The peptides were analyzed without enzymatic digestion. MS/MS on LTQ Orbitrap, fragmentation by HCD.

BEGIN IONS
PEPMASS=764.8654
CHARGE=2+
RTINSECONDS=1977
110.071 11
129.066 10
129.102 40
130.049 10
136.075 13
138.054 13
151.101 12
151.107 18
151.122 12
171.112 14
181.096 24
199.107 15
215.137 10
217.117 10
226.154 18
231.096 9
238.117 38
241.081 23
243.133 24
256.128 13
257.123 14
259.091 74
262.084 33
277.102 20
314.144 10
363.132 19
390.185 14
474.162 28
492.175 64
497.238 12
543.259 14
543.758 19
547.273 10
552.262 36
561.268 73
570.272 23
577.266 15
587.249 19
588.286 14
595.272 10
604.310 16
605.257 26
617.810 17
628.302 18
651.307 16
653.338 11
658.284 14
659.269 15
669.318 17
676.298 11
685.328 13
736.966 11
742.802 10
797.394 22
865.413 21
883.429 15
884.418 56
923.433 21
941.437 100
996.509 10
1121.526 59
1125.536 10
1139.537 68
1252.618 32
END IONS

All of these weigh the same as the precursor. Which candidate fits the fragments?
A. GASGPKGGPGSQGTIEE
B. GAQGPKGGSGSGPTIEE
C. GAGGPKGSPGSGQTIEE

B
Matching the b and y ions to the spectrum gives 6 for A, 13 for B and 6 for C.

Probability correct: 99%
Ion assignments: 129.066 [b(2)], 130.049 [y(1)-H2O], 171.112 [internal PT-CO], 181.096 [internal PT-H2O], 199.107 [internal PT], 215.137 [internal TI], 226.154 [internal PK], 238.117 [internal GPT-H2O], 243.133 [internal IE], 256.128 [internal GPT], 257.123 [b(3)], 259.091 [y(2)-H2O], 277.102 [y(2)], 314.144 [b(4)], 390.185 [y(3)], 561.268 [b(14)-H2O²⁺], 570.272 [b(14)²⁺], 588.286 [y(5)], 617.810 [b(15)-H2O²⁺], 653.338 [b(8)], 797.394 [b(10)], 884.418 [b(11)], 923.433 [b(12)-H2O], 941.437 [b(12)], 1121.526 [b(14)-H2O], 1139.537 [b(14)], 1252.618 [b(15)]